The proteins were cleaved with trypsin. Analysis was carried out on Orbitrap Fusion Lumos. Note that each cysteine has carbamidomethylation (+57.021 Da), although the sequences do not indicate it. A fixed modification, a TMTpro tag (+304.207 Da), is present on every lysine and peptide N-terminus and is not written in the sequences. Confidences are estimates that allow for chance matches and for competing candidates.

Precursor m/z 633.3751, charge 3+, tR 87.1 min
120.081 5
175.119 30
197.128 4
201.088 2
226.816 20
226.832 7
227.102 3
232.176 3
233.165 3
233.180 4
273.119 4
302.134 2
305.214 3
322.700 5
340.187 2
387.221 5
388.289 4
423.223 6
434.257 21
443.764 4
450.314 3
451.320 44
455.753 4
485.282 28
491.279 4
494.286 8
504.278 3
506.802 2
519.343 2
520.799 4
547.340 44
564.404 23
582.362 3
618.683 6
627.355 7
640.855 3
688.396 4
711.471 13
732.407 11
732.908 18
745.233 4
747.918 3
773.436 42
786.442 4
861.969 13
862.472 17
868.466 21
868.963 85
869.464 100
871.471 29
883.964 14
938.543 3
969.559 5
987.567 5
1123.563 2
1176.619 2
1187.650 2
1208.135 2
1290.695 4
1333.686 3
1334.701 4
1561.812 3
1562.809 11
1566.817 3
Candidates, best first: {"ELPELTAEFIK": "99%"}
Modifications: only the fixed ones
Formula: C76[13C]14H146N14[15N]4O25
Bonds covered: 8 of 10
Precursor neutral mass: 1897.103 Da
What each peak is:
  547.340 b2
  451.320 y1
  773.436 b4
  564.404 y2
  434.257 b1
  711.471 y3
  120.081 Imm-F
  969.559 b6-H2O
  987.567 b6
  305.214 whole tag
  506.802 y6²⁺
  1187.650 b8
  302.134 int TAE
  519.343 a2
  340.187 int LPE